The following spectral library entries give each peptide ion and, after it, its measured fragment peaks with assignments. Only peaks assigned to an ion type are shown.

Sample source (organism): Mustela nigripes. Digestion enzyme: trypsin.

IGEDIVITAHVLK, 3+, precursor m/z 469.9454
171.113 264 b2
284.086 153 int GED-H2O
302.098 999 int GED
308.171 126 int AHV
310.152 352 int TAH
340.150 188 int EDI-H2O
358.161 138 int EDI
387.188 325 a4
409.219 401 int TAHV
415.181 479 b4
496.323 229 y4
528.260 184 b5
627.331 123 b6
668.407 758 y6
781.492 949 y7
880.553 761 y8
Certainty: 99%

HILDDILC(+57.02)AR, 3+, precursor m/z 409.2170
175.119 297 y1
204.080 120 int C(+57.02)A-CO
223.155 625 a2
229.128 69 y2-NH3
232.075 136 int C(+57.02)A
246.157 179 y2
251.150 526 b2
346.222 139 b3-H2O
364.237 111 b3
389.160 153 y3-NH3
406.186 924 y3
479.262 212 b4
519.270 999 y4
594.287 891 b5
707.379 130 b6
Certainty: 99%